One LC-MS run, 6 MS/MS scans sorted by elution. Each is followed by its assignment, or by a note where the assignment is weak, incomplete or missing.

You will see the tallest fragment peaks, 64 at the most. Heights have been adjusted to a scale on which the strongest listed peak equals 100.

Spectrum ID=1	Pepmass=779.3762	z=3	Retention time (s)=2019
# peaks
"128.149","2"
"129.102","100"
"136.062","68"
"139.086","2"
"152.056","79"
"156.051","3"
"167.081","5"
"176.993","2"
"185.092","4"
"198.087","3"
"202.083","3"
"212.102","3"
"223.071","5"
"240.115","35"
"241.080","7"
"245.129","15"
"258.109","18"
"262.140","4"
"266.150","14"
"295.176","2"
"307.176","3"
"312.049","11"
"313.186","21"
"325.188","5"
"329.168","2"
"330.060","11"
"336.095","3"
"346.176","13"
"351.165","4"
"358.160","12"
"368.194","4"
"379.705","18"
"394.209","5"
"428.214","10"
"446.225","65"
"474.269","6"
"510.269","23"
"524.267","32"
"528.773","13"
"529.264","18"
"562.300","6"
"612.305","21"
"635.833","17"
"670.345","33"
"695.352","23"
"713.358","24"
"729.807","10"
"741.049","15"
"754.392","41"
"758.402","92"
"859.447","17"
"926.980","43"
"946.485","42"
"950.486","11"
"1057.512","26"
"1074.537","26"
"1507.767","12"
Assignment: EQKPFTPAS(ph)PVQSTPSKPSDK
Assignment confidence: high
Share of listed intensity explained: 65% | Source protein: Calpastatin (Cast, P51125) | Organism: Mus musculus | Observed mass: 2335.107 Da | Order not fixed by the main ion series: E1-Q2, K3-S9, P10-V11, P15-K17, P18-S19, D20-K21
Peak labels:
ion	m/z
y1-H2O	129.10
y7	758.40
y4	446.23
y18-H3PO4++	926.98
y9	946.49
y15-H3PO4++	754.39
y13-H3PO4++	670.35
y10	1074.54
y10-NH3	1057.51
b6-H2O	713.36
b5-H2O	612.31
int(PSK)	313.19
y10-NH3++	529.26
b2	258.11
y7++	379.71
y12++	635.83
y8	859.45
int(PF)	245.13
int(PFT)	346.18
y10-H2O++	528.77
y15-H3PO4	1507.77
y4-H2O	428.21
b2-NH3	241.08
int(KPFT)	474.27
int(PVQ)	325.19
b3-NH3++	185.09
y2	262.14
b3-H2O	368.19
int(PAS(ph))	336.10
int(PSK-H2O)	295.18

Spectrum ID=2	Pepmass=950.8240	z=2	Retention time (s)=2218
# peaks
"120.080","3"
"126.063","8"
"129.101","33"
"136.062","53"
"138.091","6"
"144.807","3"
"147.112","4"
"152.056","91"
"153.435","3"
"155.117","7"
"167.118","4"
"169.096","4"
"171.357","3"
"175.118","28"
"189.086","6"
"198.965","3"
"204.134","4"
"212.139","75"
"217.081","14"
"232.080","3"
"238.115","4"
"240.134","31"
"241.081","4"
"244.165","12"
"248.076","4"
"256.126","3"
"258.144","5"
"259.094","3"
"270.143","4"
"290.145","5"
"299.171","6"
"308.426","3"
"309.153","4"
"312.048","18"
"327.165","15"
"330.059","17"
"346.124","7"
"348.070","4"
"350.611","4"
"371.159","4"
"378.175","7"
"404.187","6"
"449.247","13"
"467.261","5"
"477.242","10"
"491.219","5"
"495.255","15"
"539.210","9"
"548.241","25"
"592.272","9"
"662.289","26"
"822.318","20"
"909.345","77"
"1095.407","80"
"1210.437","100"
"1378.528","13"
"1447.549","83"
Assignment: GSIS(ph)S(ph)VDGESC(cam)NGSNDR
Assignment confidence: fairly high
Share of listed intensity explained: 45% | Source protein: TBC1 domain family member 23 (Tbc1d23, Q8K0F1) | Organism: Mus musculus | Observed mass: 1899.633 Da | Order not fixed by the main ion series: G1-I3, S4-V6, G8-E9
Peak labels:
ion	m/z
y11	1210.44
y10	1095.41
y8	909.35
b3-H2O	240.13
y1	175.12
y6	662.29
y5	548.24
y7	822.32
b4-H3PO4	327.17
int(ES)	217.08
y13-H3PO4	1378.53
y3	404.19
int(ES-CO)	189.09
b3	258.14
y4	491.22
y2	290.15

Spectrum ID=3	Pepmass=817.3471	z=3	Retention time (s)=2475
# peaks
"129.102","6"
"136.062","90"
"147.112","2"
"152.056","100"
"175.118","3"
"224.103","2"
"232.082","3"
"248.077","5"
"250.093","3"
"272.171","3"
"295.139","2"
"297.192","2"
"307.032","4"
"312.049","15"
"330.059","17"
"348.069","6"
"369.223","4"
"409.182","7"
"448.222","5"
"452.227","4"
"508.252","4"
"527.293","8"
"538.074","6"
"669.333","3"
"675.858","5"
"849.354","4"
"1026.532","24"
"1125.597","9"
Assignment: DGVHFLPHASSSAQS(ph)PC(cam)GSPGM(ox)K
Assignment confidence: medium
Next best: DGVHFLPHASSS(ph)AQSPC(cam)GSPGM(ox)K [very low]; DGVHFLPHASS(ph)SAQSPC(cam)GSPGM(ox)K [very low]; DGVHFLPHAS(ph)SSAQSPC(cam)GSPGM(ox)K [very low]
Source protein: Girdin (Ccdc88a, Q5SNZ0) | Organism: Mus musculus | Observed mass: 2449.019 Da
Peak labels under the best match:
ion	m/z
b4	409.18
y1-H2O	129.10
y4	448.22
b8++	452.23
y8	849.35
b6	669.33
y1	147.11

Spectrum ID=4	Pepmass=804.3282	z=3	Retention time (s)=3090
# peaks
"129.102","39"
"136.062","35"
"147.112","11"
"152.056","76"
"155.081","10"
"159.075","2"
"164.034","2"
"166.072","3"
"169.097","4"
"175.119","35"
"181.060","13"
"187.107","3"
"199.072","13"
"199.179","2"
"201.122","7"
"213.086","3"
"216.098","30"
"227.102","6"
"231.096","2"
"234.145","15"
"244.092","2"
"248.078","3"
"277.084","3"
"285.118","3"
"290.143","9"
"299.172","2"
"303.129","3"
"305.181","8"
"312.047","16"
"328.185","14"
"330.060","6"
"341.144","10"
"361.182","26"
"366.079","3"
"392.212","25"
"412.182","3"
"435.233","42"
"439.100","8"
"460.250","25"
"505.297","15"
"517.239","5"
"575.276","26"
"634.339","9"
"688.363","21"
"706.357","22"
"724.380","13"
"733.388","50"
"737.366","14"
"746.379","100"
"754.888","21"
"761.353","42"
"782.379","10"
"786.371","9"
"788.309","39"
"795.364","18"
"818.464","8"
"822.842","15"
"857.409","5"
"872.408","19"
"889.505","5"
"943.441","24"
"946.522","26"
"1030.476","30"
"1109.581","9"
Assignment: SQSSSLLDM(ox)GNM(ox)SAS(ph)DLDVADR
Assignment confidence: high
Share of listed intensity explained: 26% | Source protein: Exocyst complex component 1 (Exoc1, Q8R3S6) | Organism: Mus musculus | Observed mass: 2409.963 Da | Order not fixed by the main ion series: S1-Q2, S4-D16
Peak labels:
ion	m/z
y1	175.12
y10-H3PO4	1030.48
b2	216.10
y5	575.28
y3	361.18
y4	460.25
y9-H3PO4	943.44
y6	688.36
y8-H3PO4	872.41
int(LDV)	328.19
b2-NH3	199.07
y2	290.14
b3-H2O	285.12
b3	303.13

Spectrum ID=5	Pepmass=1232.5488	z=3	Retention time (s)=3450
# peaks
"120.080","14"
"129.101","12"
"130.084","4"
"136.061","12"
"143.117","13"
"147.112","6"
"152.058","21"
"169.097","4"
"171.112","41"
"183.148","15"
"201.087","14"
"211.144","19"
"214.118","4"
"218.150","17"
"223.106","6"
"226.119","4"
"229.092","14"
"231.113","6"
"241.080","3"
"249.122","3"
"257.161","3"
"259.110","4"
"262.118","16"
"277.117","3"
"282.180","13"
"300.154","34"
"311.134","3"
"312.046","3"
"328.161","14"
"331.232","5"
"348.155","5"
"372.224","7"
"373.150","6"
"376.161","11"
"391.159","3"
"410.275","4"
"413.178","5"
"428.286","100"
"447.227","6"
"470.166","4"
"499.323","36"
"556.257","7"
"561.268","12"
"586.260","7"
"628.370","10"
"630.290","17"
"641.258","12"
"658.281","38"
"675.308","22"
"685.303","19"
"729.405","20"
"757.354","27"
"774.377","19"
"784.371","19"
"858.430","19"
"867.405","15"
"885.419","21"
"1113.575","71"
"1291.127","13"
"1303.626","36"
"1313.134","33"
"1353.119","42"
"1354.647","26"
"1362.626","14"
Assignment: VAEFNNVT(ph)PLSEEEVTSVKDM(ox)S(ph)PSAETEAPLAK
Assignment confidence: low
Next best: VAEFNNVTPLSEEEVTS(ph)VKDM(ox)S(ph)PSAETEAPLAK [very low]; VAEFNNVTPLS(ph)EEEVTSVKDM(ox)S(ph)PSAETEAPLAK [very low]; VAEFNNVTPLSEEEVT(ph)SVKDM(ox)S(ph)PSAETEAPLAK [very low]
Observed mass: 3694.625 Da
Peak labels under the best match:
ion	m/z
y4	428.29
y11	1113.58
b2	171.11
b6-NH3	658.28
y5	499.32
b3	300.15
b7-NH3	757.35
b6	675.31
y7	729.41
b7	774.38
int(PLSEEE)	685.30
int(PL)	211.14
y2	218.15
int(FN)	262.12
int(PL-CO)	183.15
int(NNV)	328.16
int(NN)	229.09
int(AE)	201.09
y25-NH3++	1362.63
imm F	120.08
int(APL)	282.18
a2	143.12
b5	561.27
y1-H2O	129.10
int(FNN)	376.16
y6	628.37
int(PLSEE)	556.26
int(EFN-H2O)	373.15
y1	147.11
b4	447.23
int(AEF)	348.16
y3	331.23
int(NV)	214.12
int(AP)	169.10
y4-H2O	410.28
y1-NH3	130.08
int(EFN)	391.16
int(EF)	277.12
int(EF-CO)	249.12

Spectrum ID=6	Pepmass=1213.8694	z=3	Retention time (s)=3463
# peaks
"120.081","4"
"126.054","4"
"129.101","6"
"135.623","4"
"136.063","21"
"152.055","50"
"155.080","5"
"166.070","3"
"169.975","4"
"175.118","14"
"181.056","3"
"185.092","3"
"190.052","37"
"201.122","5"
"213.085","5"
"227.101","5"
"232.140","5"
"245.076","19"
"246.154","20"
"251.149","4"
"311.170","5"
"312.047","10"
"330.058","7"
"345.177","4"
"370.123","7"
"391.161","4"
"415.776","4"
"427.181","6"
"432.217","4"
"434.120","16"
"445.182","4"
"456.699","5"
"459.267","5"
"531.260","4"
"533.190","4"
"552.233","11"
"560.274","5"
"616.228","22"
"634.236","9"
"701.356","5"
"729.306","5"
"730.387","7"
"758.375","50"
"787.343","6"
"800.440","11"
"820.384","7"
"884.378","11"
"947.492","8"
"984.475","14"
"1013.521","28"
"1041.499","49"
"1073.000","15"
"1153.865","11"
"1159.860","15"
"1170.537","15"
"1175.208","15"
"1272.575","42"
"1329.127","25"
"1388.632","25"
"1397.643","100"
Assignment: (ac)-M(ox)EDVTLHIVERPYSGFPDASS(ph)EGPEPTQGEAR
Assignment confidence: low
Next best: (ac)-M(ox)EDVTLHIVERPYSGFPDAS(ph)SEGPEPTQGEAR [low]
Source protein: Caveolae-associated protein 1 (Cavin1, O54724) | Organism: Mus musculus | Observed mass: 3638.586 Da
Peak labels under the best match:
ion	m/z
y7	758.38
y10	1041.50
b1	190.05
b5-H2O	616.23
y2	246.15
int(ED)	245.08
b3	434.12
b18++	1073.00
y11	1170.54
y9	984.48
y1	175.12
b7	884.38
b5	634.24
b7-CH4SO	820.38
b3-CH4SO	370.12
int(PD)	213.09
b6-H2O	729.31
y5	560.27
int(GP)	155.08
int(VT)	201.12
int(PE)	227.10
b4	533.19
int(LH)	251.15
y4	432.22
imm F	120.08
int(PD-CO)	185.09

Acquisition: Organism: Mus musculus. The study asks how doxorubicin-induced reprogramming of tumour endothelial cells alters angiocrine signalling and promotes chemoresistance in the MMTV-PyMT mouse breast cancer model. For phosphoproteomics, MMTV-PyMT tumour-derived cancer cells were primed with conditioned media from tumour endothelial cells treated with vehicle or doxorubicin, then treated with vehicle (PBS) or doxorubicin for 45 minutes or 2 days. Sample conditions: strain: MMTV-PyMT tumour-derived cancer cells; material: cultured tumour epithelial cells; time: 2 days; extract: phosphopeptides (TiO2 enrichment). The proteins had been digested by trypsin. Which instrument? Q Exactive.